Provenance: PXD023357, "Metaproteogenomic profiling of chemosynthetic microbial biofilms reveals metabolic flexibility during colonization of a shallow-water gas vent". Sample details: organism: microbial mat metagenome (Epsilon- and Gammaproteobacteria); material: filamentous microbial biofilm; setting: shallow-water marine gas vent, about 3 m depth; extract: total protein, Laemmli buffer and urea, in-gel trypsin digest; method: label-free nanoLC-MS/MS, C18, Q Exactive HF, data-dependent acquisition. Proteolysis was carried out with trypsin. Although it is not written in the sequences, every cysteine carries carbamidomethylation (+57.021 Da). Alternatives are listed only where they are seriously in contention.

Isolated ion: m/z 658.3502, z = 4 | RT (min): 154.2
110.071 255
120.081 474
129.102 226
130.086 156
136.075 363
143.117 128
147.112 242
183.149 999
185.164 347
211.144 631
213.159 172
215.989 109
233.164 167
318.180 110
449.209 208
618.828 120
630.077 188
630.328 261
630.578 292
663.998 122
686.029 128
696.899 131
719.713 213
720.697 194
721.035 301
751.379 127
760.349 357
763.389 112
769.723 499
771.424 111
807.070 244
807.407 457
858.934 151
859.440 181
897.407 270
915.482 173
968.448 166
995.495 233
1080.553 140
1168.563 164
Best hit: not identified